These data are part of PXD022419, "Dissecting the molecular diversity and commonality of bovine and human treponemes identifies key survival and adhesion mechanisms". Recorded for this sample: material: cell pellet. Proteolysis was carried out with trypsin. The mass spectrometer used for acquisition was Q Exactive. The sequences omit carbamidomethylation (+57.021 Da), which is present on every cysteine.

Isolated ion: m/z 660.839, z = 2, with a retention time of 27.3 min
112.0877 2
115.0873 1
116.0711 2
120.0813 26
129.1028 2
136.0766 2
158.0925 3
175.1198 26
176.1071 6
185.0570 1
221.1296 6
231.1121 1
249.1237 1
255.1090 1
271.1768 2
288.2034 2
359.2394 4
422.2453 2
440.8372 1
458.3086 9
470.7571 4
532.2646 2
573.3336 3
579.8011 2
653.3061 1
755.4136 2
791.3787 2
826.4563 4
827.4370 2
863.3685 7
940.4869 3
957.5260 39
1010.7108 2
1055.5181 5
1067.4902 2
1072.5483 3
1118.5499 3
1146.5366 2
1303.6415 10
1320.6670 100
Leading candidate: FTDNGGRDVALR, 0.99
Modified residues: none
Intensity explained: 86%
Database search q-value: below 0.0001
Precursor neutral mass: 1319.663 Da
Fragment annotation:
175.12,y(1)
288.20,y(2)
359.24,y(3)
458.31,y(4)
573.33,y(5)
422.25,y(8)(2+)
957.53,y(9)
1072.55,y(10)
249.12,b(2)
863.37,b(8)
1146.54,b(11)
158.09,y(1)-NH3
271.18,y(2)-NH3
826.46,y(8)-NH3
940.49,y(9)-NH3
470.76,y(9)-NH3(2+)
1055.52,y(10)-NH3
231.11,b(2)-H2O
221.13,a(2)
1320.67,parent
112.09,imm R-NH3
120.08,imm F